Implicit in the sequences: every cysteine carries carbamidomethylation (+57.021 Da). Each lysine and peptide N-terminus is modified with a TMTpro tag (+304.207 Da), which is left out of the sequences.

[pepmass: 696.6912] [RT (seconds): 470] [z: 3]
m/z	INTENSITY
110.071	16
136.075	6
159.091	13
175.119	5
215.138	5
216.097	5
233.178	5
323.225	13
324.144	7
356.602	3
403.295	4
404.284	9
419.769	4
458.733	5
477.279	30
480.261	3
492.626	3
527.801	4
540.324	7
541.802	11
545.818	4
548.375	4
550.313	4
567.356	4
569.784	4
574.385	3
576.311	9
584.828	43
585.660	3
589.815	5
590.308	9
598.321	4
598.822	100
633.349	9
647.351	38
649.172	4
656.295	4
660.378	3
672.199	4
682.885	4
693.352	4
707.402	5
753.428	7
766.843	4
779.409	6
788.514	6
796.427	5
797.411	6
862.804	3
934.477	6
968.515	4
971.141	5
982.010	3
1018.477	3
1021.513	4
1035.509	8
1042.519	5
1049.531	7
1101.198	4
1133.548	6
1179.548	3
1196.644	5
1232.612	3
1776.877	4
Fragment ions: y(1) +R (175.119); y(7) (797.411); y(8) +H (934.477); b(1) +V (404.284); b(2) +Y (567.356); b(3) +W (753.428); b(5) +TN (968.515); y(7)-H2O (779.409); y(8)-H2O 2+ (458.733); imm H (110.071); imm Y (136.075); imm W (159.091)
Suggested sequence: VYWTNWHTGTISYR, probability 99%
Molecular formula: C92[13C]7H139N23[15N]2O25
Monoisotopic mass: 2087.0549 Da
Explained intensity: 16%
Backbone bonds with an ion: 7 of 13
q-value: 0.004
Protein: Prolow-density lipoprotein receptor-related protein 1 (LRP1, Q07954)
Residues: 3914-3927
Taxon: Homo sapiens
Observed mass: 2087.052 Da

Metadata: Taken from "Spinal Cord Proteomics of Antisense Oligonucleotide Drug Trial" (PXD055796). The sample under study is from Homo sapiens. Digestion of the proteins employed trypsin. Data were collected with HCD fragmentation on Orbitrap Astral.